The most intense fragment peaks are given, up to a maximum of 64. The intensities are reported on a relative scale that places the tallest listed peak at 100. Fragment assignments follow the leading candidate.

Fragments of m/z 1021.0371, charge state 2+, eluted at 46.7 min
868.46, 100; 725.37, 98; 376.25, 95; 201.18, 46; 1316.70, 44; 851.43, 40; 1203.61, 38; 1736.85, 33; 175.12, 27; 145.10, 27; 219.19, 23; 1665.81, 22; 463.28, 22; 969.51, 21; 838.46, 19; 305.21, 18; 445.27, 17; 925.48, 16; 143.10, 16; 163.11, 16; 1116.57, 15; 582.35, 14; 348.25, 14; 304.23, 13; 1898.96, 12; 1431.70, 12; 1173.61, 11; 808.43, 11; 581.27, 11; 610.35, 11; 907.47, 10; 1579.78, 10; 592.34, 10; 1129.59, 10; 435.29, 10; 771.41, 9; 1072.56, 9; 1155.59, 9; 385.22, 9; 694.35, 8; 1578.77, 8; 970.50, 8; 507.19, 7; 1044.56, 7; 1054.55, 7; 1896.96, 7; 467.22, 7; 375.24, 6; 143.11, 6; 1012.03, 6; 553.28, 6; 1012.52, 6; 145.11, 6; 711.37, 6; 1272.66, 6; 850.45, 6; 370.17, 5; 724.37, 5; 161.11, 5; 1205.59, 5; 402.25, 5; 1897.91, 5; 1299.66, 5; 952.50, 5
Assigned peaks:
ion	m/z
y1	175.12
y3	402.25
y7	771.41
y8	868.46
y9	969.51
y10	1116.57
y11	1203.61
y12	1316.70
y13	1431.70
y14	1578.77
y15	1665.81
b1	376.25
b2	463.28
b3	610.35
b4	725.37
b5	838.46
b6	925.48
b7	1072.56
b8	1173.61
y3-NH3	385.22
y8-H2O	850.45
y8-NH3	851.43
y9-NH3	952.50
y12-NH3	1299.66
b2-H2O	445.27
b3-H2O	592.34
b6-H2O	907.47
b7-H2O	1054.55
b8-H2O	1155.59
b14-NH3	1736.85
a1	348.25
a2	435.29
a3	582.35
a7	1044.56
parent-H2O++	1012.03
parent-NH3++	1012.52
PSGQ internal	370.17
PPSGQ internal	467.22
PPSGQN internal	581.27
cleaved tag	305.21
y14 isotope	1579.78
Proposed peptide: [+304.2054]-ASFDISFTPPSGQNIR
Probability correct: 0.99
Close rivals: none in contention
Mods: an iTRAQ 8-plex tag on the N-terminus; Monoisotopic mass: 2040.0583 Da; Precursor mass error: +0.7 ppm; Cleavages seen: 11 of 15; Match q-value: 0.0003; Precursor neutral mass: 2040.060 Da

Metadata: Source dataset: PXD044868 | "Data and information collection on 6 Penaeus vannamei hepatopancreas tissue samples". Sample origin: Penaeus vannamei. Recorded for this sample: material: hepatopancreas; treatment: white spot syndrome virus infection; time: 12 h post infection. The protease used was trypsin. Spectrometer: Q Exactive HF.